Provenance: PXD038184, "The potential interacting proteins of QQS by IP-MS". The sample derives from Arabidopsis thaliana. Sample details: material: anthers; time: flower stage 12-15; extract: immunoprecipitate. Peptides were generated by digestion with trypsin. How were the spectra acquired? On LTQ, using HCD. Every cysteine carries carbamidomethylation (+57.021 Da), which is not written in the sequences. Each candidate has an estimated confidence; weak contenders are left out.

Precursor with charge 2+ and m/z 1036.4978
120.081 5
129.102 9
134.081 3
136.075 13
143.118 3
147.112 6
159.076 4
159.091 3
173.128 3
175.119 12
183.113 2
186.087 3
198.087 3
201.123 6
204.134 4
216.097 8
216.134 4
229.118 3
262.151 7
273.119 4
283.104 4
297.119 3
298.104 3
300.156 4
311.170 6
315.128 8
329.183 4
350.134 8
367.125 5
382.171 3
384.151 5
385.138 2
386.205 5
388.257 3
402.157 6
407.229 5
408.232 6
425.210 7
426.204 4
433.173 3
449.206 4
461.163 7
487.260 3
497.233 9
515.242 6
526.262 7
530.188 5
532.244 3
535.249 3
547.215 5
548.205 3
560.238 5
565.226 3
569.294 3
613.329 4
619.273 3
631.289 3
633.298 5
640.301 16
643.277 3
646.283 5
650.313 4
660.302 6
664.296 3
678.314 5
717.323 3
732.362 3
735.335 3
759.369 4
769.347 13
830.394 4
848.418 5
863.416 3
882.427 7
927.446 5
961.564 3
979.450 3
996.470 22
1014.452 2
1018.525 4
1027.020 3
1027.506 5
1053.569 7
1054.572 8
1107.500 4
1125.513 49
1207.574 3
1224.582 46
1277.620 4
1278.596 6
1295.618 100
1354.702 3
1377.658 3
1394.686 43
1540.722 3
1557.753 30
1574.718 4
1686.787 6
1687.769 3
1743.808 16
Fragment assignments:
y(1)+	175.119
y(2)+	262.151
y(3)+	425.210
y(4)+	526.262
y(5)+	640.301
y(6)+	769.347
y(7)+	882.427
y(8)+	996.470
y(9)+	1125.513
y(10)+	1224.582
y(11)+	1295.618
y(12)+	1394.686
y(13)+	1557.753
y(14)+	1686.787
y(15)+	1743.808
b(2)+	201.123
b(3)+	329.183
b(4)+	386.205
b(5)+	515.242
b(6)+	678.314
b(8)+	848.418
y(8)-NH3+	979.450
y(9)-H2O+	1107.500
y(10)-NH3+	1207.574
y(11)-H2O+	1277.620
y(11)-NH3+	1278.596
y(12)-NH3+	1377.658
y(13)-NH3+	1540.722
y(15)-H2O++	863.416
y(16)-H2O++	927.446
b(2)-H2O+	183.113
b(3)-H2O+	311.170
b(5)-H2O+	497.233
b(6)-H2O+	660.302
b(7)-H2O+	759.369
b(8)-H2O+	830.394
a(2)+	173.128
a(6)+	650.313
p-H2O++	1027.506
internal-QG	186.087
internal-SQ-H2O	198.087
internal-SQ	216.097
internal-VE	229.118
internal-SQG	273.119
internal-QGE-H2O	297.119
internal-AVE	300.156
internal-QGE	315.128
internal-GEY	350.134
immonium Y	136.075
Candidates:
* LSQGEYVAVENLENTYSR: 99%
Modifications: none
Chemical formula: C89H138N24O33
Precursor mass error: -2.3 ppm
Measured neutral mass: 2070.981 Da
Residues the ladder does not order: L1-S2